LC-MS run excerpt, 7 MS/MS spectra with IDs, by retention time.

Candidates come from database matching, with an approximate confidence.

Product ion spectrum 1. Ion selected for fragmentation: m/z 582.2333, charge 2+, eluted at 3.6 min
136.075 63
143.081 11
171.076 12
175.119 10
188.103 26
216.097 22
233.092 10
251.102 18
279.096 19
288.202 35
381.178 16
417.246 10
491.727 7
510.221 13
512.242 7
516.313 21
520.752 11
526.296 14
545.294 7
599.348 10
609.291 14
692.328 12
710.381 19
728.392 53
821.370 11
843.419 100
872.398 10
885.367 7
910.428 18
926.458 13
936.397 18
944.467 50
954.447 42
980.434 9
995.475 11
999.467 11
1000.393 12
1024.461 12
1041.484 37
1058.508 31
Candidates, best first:
1. YDEM(ox)VESM(ox)K	99%
Calculated monoisotopic mass: 1162.4522 Da; Backbone bonds with an ion: 5 of 8; Precursor neutral mass: 1162.452 Da
Labelled peaks: Imm-Y = 136.075, b2 = 279.096, a2 = 251.102, y8-CH4SO = 936.397, y3 = 381.178, y5 = 609.291, y4 = 510.221, y6-CH4SO = 692.328, y8 = 1000.393, y7-CH4SO = 821.370, y7 = 885.367, y5-CH4SO = 545.294

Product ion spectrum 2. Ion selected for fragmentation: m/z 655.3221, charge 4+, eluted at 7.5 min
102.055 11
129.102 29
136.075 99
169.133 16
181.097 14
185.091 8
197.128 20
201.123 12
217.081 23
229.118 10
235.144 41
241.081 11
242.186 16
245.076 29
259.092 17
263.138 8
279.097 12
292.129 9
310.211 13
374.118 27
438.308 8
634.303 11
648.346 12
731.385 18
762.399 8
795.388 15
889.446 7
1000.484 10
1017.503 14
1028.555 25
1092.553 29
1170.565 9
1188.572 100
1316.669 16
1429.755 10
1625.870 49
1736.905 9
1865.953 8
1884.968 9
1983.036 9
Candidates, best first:
1. VYDEEVEEPVLKTEAEKPEQEK	90%
Calculated monoisotopic mass: 2617.2647 Da; Backbone bonds with an ion: 6 of 21; Precursor neutral mass: 2617.259 Da
Labelled peaks: y10 = 1188.572, Imm-Y = 136.075, y14 = 1625.870, a2 = 235.144, int DE = 245.076, y1-H2O = 129.102, int DEE = 374.118, int DE-CO = 217.081, int PV = 197.128, int EE = 259.092, int LK = 242.186, int PV-CO = 169.133, y11 = 1316.669, int PVL = 310.211, int YD = 279.097, int EV-CO = 201.123, Imm-E = 102.055, int EE-H2O = 241.081, int EV = 229.118, y12 = 1429.755, y10-H2O = 1170.565, y17 = 1983.036, y15-H2O = 1736.905, b2 = 263.138, y16-H2O = 1865.953, int PVLK = 438.308

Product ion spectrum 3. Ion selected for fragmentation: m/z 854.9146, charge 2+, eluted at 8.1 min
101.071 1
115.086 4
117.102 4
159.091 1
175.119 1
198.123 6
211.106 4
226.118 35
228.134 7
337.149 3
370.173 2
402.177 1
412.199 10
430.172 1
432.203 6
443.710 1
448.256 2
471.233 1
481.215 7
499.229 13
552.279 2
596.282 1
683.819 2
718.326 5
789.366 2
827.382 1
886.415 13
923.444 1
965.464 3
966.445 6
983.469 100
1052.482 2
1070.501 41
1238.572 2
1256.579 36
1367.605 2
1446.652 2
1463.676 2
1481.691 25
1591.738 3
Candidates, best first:
1. VQPQWSPPAGTQPC(cam)R	99%
Calculated monoisotopic mass: 1707.8151 Da; Backbone bonds with an ion: 9 of 14; Precursor neutral mass: 1707.815 Da
Labelled peaks: y9 = 983.469, y10 = 1070.501, y11 = 1256.579, int QP = 226.118, y13 = 1481.691, y8 = 886.415, int PQWS = 499.229, int PQW = 412.199, b2 = 228.134, int QP-CO = 198.123, y3 = 432.203, y9-NH3 = 966.445, y6 = 718.326, b2-NH3 = 211.106, y14-H2O = 1591.738, y9-H2O = 965.464, y13-H2O = 1463.676, y12-NH3 = 1367.605, y11-H2O = 1238.572, y7 = 789.366, y10-H2O = 1052.482, int PPAGTQ = 552.279, y12-H2O++ = 683.819, Imm-W = 159.091, y8++ = 443.710, int QWS = 402.177, int PQWSP = 596.282, y1 = 175.119, Imm-Q = 101.071

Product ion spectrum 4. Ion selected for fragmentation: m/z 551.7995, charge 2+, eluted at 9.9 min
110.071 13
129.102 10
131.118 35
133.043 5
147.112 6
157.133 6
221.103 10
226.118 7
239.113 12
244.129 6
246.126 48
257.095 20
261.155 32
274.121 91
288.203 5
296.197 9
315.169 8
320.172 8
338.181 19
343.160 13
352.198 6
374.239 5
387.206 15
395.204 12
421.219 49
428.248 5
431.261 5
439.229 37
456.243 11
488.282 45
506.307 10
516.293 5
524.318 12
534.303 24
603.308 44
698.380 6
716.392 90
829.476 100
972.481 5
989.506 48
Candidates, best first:
1. IC(cam)ILDGGINK	99%
Calculated monoisotopic mass: 1101.5852 Da; Backbone bonds with an ion: 9 of 9; Precursor neutral mass: 1101.584 Da
Labelled peaks: y8 = 829.476, b2 = 274.121, y7 = 716.392, y9 = 989.506, a2 = 246.126, y5 = 488.282, y6 = 603.308, y2 = 261.155, b3 = 387.206, int LDGG = 343.160, y1-H2O = 129.102, y2-NH3 = 244.129, y1 = 147.112, y7-H2O = 698.380, y9-NH3 = 972.481, Imm-C(cam) = 133.043, y4 = 431.261, y3 = 374.239

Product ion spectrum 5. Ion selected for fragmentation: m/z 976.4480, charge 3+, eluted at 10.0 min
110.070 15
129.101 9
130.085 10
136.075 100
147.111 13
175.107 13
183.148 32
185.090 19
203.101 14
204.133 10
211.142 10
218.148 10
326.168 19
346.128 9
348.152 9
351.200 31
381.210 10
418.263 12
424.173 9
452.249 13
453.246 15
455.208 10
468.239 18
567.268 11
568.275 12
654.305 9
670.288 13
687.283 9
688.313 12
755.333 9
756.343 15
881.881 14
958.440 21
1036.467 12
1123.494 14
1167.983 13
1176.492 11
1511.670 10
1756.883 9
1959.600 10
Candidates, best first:
1. TTYPIDETMIHNGPPHSSNFGYSYAK	90%
Calculated monoisotopic mass: 2926.3232 Da; Backbone bonds with an ion: 8 of 25; Precursor neutral mass: 2926.322 Da
Labelled peaks: Imm-Y = 136.075, int PI-CO = 183.148, int PID = 326.168, b2-H2O = 185.090, y4 = 468.239, y14++ = 756.343, Imm-H = 110.070, b2 = 203.101, y10 = 1123.494, a2 = 175.107, y1 = 147.111, int PHSSNF = 670.288, y9 = 1036.467, y2 = 218.148, y1-NH3 = 130.085, y3 = 381.210, int PIDE = 455.208, int PI = 211.142, y14 = 1511.670, y1-H2O = 129.101, b3-H2O = 348.152

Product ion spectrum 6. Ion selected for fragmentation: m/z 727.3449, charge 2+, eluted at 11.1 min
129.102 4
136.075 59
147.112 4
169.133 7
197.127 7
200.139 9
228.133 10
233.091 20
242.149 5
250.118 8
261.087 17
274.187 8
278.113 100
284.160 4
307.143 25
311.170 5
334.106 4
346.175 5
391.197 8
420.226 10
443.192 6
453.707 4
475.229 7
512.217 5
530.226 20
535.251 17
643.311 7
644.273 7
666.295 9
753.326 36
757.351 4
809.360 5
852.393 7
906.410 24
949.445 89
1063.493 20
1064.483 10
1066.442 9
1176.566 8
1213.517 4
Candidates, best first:
1. YNINPVSMDIC(cam)K	99%
Calculated monoisotopic mass: 1452.6741 Da; Backbone bonds with an ion: 10 of 11; Precursor neutral mass: 1452.675 Da
Labelled peaks: b2 = 278.113, y8 = 949.445, Imm-Y = 136.075, y6 = 753.326, y2 = 307.143, y9 = 1063.493, int PVSMD = 530.226, y4 = 535.251, b2-NH3 = 261.087, int NI = 228.133, y3 = 420.226, int NI-CO = 200.139, y5 = 666.295, y10 = 1176.566, b3 = 391.197, a2 = 250.118, y7 = 852.393, int PV-CO = 169.133, int PV = 197.127, y8++ = 475.229, int PVSMDI = 643.311, int NPV = 311.170, int SMD = 334.106, int PVS = 284.160, y1 = 147.112, y1-H2O = 129.102

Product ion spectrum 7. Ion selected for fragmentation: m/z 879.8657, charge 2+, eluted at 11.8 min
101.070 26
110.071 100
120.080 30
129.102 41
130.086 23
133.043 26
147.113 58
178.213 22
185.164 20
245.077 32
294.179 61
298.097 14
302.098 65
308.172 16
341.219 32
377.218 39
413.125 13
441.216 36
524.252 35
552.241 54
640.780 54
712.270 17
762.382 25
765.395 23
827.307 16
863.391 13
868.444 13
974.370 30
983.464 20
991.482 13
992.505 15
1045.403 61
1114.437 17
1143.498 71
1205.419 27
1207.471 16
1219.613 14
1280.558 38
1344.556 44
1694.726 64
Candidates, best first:
1. DEGLHC(cam)DFAC(cam)LM(ox)FK	99%
Calculated monoisotopic mass: 1757.7211 Da; Backbone bonds with an ion: 12 of 13; Precursor neutral mass: 1757.717 Da
Labelled peaks: Imm-H = 110.071, y9-CH4SO = 1143.498, b3 = 302.098, y2 = 294.179, b9 = 1045.403, y1 = 147.113, b5 = 552.241, y10 = 1344.556, y1-H2O = 129.102, y3-CH4SO = 377.218, y10-CH4SO = 1280.558, y3 = 441.216, b2 = 245.077, b8 = 974.370, Imm-F = 120.080, b10 = 1205.419, Imm-C(cam) = 133.043, y1-NH3 = 130.086, y8-CH4SO = 983.464, b6 = 712.270, int GLH = 308.172, b7 = 827.307, int HC(cam) = 298.097, int HC(cam)D = 413.125, y7-CH4SO = 868.444

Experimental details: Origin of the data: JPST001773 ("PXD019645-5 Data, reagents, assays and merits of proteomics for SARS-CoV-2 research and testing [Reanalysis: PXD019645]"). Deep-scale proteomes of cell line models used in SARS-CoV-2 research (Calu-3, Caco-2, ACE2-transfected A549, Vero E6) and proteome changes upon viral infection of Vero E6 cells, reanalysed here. Proteins were proteolysed with trypsin. Instrument: Orbitrap Fusion Lumos.